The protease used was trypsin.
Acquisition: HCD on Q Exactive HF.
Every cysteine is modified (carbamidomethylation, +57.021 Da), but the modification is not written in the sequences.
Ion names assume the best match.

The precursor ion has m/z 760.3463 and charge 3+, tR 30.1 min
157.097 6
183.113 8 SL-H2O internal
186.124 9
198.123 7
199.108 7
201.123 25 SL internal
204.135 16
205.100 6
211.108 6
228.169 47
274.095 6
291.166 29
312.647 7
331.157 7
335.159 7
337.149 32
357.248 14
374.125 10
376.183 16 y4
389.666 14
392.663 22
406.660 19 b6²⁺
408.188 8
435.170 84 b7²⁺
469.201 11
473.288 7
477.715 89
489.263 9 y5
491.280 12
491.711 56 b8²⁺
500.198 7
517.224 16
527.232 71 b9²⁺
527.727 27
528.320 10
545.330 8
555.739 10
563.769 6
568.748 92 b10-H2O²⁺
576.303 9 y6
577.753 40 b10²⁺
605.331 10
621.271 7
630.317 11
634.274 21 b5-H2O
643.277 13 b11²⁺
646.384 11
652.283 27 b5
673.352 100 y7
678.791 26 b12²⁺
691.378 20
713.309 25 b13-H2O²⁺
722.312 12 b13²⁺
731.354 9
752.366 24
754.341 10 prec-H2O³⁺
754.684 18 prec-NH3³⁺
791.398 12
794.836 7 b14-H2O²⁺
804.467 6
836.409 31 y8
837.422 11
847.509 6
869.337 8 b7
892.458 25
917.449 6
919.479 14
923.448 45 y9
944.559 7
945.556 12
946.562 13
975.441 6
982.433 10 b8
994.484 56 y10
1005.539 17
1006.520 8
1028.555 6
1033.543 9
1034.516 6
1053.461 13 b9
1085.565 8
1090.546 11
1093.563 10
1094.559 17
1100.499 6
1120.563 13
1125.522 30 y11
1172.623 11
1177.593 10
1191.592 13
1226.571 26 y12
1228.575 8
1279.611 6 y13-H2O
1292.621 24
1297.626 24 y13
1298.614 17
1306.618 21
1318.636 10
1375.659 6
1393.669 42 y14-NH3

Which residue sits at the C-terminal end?
Lysine [K].

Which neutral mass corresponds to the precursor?
The expression (m/z − 1.00728) × 3 evaluates to 2278.017 Da.

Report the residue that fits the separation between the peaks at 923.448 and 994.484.
The gap amounts to 71.036; the matching residue is alanine (A) at residue mass 71.037.

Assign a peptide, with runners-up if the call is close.
DRENHCGIATMASYPSLGGDK (0.98)

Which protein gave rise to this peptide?
Cathepsin L (CTSL, F7BZ41), residues 316 to 336.

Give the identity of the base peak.
The identity of the m/z 673.352 peak is y7: the last 7 residues (PSLGGDK), charge 1+.

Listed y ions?
y4, y5, y6, y7, y8, y9, y10, y11, y12 and y13.